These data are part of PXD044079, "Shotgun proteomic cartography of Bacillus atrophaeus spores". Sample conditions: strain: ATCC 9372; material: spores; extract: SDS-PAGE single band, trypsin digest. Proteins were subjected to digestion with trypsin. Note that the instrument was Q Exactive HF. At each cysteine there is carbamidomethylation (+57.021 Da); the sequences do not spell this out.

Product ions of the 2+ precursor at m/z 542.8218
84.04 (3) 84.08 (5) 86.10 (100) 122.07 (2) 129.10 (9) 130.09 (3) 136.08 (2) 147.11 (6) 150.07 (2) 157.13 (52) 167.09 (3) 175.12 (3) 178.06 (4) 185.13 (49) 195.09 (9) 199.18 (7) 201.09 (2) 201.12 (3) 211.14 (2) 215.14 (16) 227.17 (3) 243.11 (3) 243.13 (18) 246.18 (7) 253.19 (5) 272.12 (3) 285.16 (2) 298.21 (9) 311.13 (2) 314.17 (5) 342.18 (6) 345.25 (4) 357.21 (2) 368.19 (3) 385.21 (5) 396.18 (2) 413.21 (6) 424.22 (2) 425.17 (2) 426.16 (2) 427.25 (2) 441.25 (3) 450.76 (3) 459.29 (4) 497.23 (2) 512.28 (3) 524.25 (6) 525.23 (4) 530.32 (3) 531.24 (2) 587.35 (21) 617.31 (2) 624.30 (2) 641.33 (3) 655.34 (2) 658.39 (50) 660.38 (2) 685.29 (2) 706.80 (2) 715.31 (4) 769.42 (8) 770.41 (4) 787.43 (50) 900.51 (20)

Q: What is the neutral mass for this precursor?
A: The m/z less the proton mass (1.00728), all multiplied by 2, is 1083.629 Da.

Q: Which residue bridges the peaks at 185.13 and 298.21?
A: The gap comes to 113.08. The residue that fits is leucine or isoleucine (L/I), residue mass 113.08.

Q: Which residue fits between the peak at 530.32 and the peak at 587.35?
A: Observed 57.03, residue mass 57.02, matched to glycine (G).

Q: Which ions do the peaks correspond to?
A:
| m/z | ion |
|---|---|
| 84.04 | imm(E-18) |
| 84.08 | imm(K-17) |
| 86.10 | imm(L/I) |
| 129.10 | y1-18 |
| 130.09 | y1-17 |
| 147.11 | y1 |
| 157.13 | a2 |
| 185.13 | b2 |
| 199.18 | int(LI-28) |
| 201.09 | int(EA) |
| 215.14 | int(IE-28) |
| 227.17 | int(LI) |
| 243.11 | int(GAN) |
| 243.13 | int(IE) |
| 246.18 | y2 |
| 285.16 | int(ANV) |
| 298.21 | b3 |
| 342.18 | int(GANV) |
| 345.25 | y3 |
| 385.21 | y8-18^2 |
| 427.25 | b4 |
| 450.76 | y9^2 |
| 459.29 | y4 |
| 530.32 | y5 |
| 587.35 | y6 |
| 658.39 | y7 |
| 769.42 | y8-18 |
| 770.41 | y8-17 |
| 787.43 | y8 |
| 900.51 | y9 |

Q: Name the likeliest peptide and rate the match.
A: ALIEAGANVVK
How sure: 99%

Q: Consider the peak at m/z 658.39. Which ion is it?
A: The signal at m/z 658.39 corresponds to y7, namely the last 7 residues (AGANVVK), charge 1+.

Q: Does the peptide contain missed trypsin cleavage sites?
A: It has none.